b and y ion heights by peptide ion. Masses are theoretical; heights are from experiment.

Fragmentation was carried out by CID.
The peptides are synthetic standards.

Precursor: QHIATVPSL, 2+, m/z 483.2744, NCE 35
219.134; 3 [y2]
266.125; 1 [b2]
276.150; 1 [b5^2]
316.187; 100 [y3]
325.685; 1 [b6^2]
374.211; 4 [b7^2]
379.209; 1 [b3]
415.255; 6 [y4]
417.727; 10 [b8^2]
419.245; 1 [y8^2]
450.246; 2 [b4]
516.303; 1 [y5]
551.294; 5 [b5]
587.340; 1 [y6]
650.362; 85 [b6]
700.424; 1 [y7]
747.415; 2 [b7]
834.447; 4 [b8]
837.483; 1 [y8]

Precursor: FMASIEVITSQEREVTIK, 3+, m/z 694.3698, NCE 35
260.197; 1 [y2]
279.116; 5 [b2]
295.181; 1 [y5^2]
350.153; 2 [b3]
361.245; 1 [y3]
373.232; 1 [y6^2]
437.185; 1 [b4]
437.753; 1 [y7^2]
460.313; 1 [y4]
501.783; 1 [y8^2]
545.299; 3 [y9^2]
550.269; 1 [b5]
589.356; 1 [y5]
595.822; 2 [y10^2]
652.364; 3 [y11^2]
679.312; 1 [b6]
701.899; 1 [y12^2]
745.457; 1 [y6]
766.420; 15 [y13^2]
778.380; 1 [b7]
811.398; 1 [b14^2]
822.962; 8 [y14^2]
866.478; 9 [y15^2]
874.499; 1 [y7]
891.464; 1 [b8]
901.997; 100 [y16^2]
911.456; 1 [b16^2]
967.517; 5 [y17^2]
967.998; 5 [b17^2]
992.512; 1 [b9]
1002.558; 1 [y8]
1079.544; 1 [b10]
1089.590; 1 [y9]
1190.638; 1 [y10]
1207.603; 1 [b11]
1303.722; 1 [y11]
1336.645; 1 [b12]

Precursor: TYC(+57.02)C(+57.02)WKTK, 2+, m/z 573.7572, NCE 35
248.160; 12 [y2]
265.118; 11 [b2]
281.671; 1 [y4^2]
361.686; 1 [y5^2]
376.255; 8 [y3]
425.149; 5 [b3]
441.702; 64 [y6^2]
450.181; 2 [b6^2]
500.704; 7 [b7^2]
523.233; 36 [y7^2]
562.335; 25 [y4]
585.180; 2 [b4]
722.365; 31 [y5]
771.259; 7 [b5]
882.396; 100 [y6]
899.354; 8 [b6]
1000.402; 15 [b7]
1045.459; 1 [y7]

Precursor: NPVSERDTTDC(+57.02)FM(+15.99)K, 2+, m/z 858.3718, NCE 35
294.148; 6 [y2]
311.171; 3 [b3]
398.203; 1 [b4]
399.691; 1 [b7^2]
441.217; 2 [y3]
450.215; 1 [b8^2]
500.738; 1 [b9^2]
517.202; 1 [y8^2]
527.246; 2 [b5]
558.252; 1 [b10^2]
595.252; 1 [y9^2]
601.247; 49 [y4]
638.267; 2 [b11^2]
659.774; 1 [y10^2]
683.347; 5 [b6]
703.290; 6 [y11^2]
711.801; 3 [b12^2]
716.274; 5 [y5]
752.824; 9 [y12^2]
785.319; 6 [b13^2]
798.374; 24 [b7]
801.350; 11 [y13^2]
899.422; 6 [b8]
918.370; 12 [y7]
1000.469; 7 [b9]
1033.396; 3 [y8]
1115.496; 100 [b10]
1189.498; 5 [y9]
1275.527; 7 [b11]
1318.540; 1 [y10]
1405.572; 6 [y11]
1422.595; 10 [b12]
1504.641; 1 [y12]
1569.631; 3 [b13]

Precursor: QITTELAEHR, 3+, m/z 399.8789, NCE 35
156.593; 15 [y2^2]
175.119; 15 [y1]
221.114; 5 [y3^2]
242.150; 7 [b2]
256.632; 40 [y4^2]
312.178; 28 [y2]
313.174; 100 [y5^2]
343.198; 12 [b3]
377.696; 33 [y6^2]
428.220; 67 [y7^2]
441.220; 54 [y3]
444.245; 1 [b4]
512.258; 70 [y4]
512.259; 70 [b9^2]
535.285; 7 [y9^2]
573.288; 6 [b5]
625.342; 14 [y5]
686.372; 4 [b6]
754.384; 1 [y6]
757.409; 1 [b7]
855.432; 1 [y7]
886.452; 1 [b8]

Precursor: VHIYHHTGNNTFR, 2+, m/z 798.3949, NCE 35
237.135; 16 [b2]
322.187; 2 [y2]
350.219; 54 [b3]
394.204; 1 [b6^2]
405.199; 1 [y7^2]
423.235; 3 [y3]
473.728; 1 [y8^2]
513.282; 14 [b4]
530.260; 1 [b9^2]
537.278; 10 [y4]
542.258; 13 [y9^2]
623.789; 9 [y10^2]
650.341; 37 [b5]
651.321; 18 [y5]
680.331; 73 [y11^2]
708.342; 29 [y6]
711.339; 3 [b12^2]
748.861; 43 [y12^2]
787.400; 23 [b6]
809.390; 45 [y7]
888.448; 8 [b7]
945.469; 2 [b8]
946.449; 100 [y8]
1059.512; 6 [b9]
1083.508; 77 [y9]
1173.555; 2 [b10]
1246.571; 69 [y10]
1274.603; 1 [b11]
1359.655; 24 [y11]
1421.671; 4 [b12]

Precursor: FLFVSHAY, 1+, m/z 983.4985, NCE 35
390.177; 9 [y3]
408.228; 2 [b3]
477.209; 12 [y4]
507.297; 1 [b4]
576.278; 6 [y5]
594.329; 2 [b5]
723.346; 10 [y6]
731.388; 26 [b6]
802.425; 100 [b7]
836.430; 1 [y7]

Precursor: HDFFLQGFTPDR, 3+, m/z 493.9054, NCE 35
175.119; 2 [y1]
194.103; 3 [y3^2]
244.627; 5 [y4^2]
253.093; 1 [b2]
274.119; 1 [b4^2]
290.146; 1 [y2]
318.161; 7 [y5^2]
330.661; 45 [b5^2]
346.672; 4 [y6^2]
387.199; 38 [y3]
394.690; 58 [b6^2]
400.162; 2 [b3]
410.701; 32 [y7^2]
423.201; 46 [b7^2]
467.243; 3 [y8^2]
488.246; 71 [y4]
540.777; 1 [y9^2]
547.230; 100 [b4]
547.259; 100 [b9^2]
595.785; 1 [b10^2]
614.311; 1 [y10^2]
635.315; 17 [y5]
653.299; 1 [b11^2]
660.314; 53 [b5]
671.825; 1 [y11^2]
692.336; 73 [y6]
788.373; 22 [b6]
820.395; 3 [y7]
845.394; 24 [b7]
992.462; 2 [b8]
1093.510; 1 [b9]

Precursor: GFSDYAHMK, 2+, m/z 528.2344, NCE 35
205.097; 17 [b2]
278.153; 17 [y2]
292.129; 8 [b3]
325.160; 2 [y5^2]
382.673; 2 [y6^2]
407.156; 6 [b4]
415.212; 14 [y3]
426.189; 62 [y7^2]
455.182; 1 [b8^2]
486.249; 19 [y4]
499.724; 10 [y8^2]
570.219; 6 [b5]
641.257; 5 [b6]
649.313; 31 [y5]
764.340; 32 [y6]
778.315; 23 [b7]
851.372; 100 [y7]
909.356; 13 [b8]

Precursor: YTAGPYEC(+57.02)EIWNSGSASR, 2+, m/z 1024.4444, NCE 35
333.188; 3 [y3]
336.155; 1 [b3]
393.177; 1 [b4]
420.220; 5 [y4]
477.242; 15 [y5]
489.244; 1 [y9^2]
490.230; 1 [b5]
564.274; 25 [y6]
653.293; 3 [b6]
678.317; 51 [y7]
698.302; 1 [y12^2]
779.833; 2 [y13^2]
782.336; 7 [b7]
828.360; 46 [y14^2]
856.870; 68 [y15^2]
864.396; 100 [y8]
892.389; 86 [y16^2]
942.366; 8 [b8]
942.913; 8 [y17^2]
977.480; 30 [y9]
1071.409; 7 [b9]
1106.522; 20 [y10]
1184.493; 23 [b10]
1266.553; 43 [y11]
1370.572; 13 [b11]
1395.596; 19 [y12]
1484.615; 7 [b12]
1558.659; 3 [y13]
1571.647; 4 [b13]
1628.669; 1 [b14]
1655.712; 9 [y14]
1712.733; 6 [y15]
1715.701; 2 [b15]
1783.770; 2 [y16]
1786.738; 1 [b16]
1873.770; 2 [b17]

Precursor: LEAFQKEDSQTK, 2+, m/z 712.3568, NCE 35
243.134; 9 [b2]
248.160; 6 [y2]
314.171; 11 [b3]
354.164; 1 [y6^2]
359.200; 1 [b6^2]
376.219; 1 [y3]
418.211; 1 [y7^2]
461.239; 4 [b4]
463.251; 38 [y4]
481.235; 1 [b8^2]
482.241; 3 [y8^2]
555.775; 16 [y9^2]
578.278; 14 [y5]
588.780; 2 [b10^2]
589.298; 6 [b5]
591.293; 100 [y10^2]
639.304; 2 [b11^2]
655.815; 16 [y11^2]
707.321; 2 [y6]
717.393; 1 [b6]
835.416; 34 [y7]
846.436; 7 [b7]
961.463; 31 [b8]
963.474; 17 [y8]
1048.495; 2 [b9]
1110.543; 11 [y9]
1176.553; 6 [b10]
1181.580; 10 [y10]
1277.601; 4 [b11]
1310.622; 1 [y11]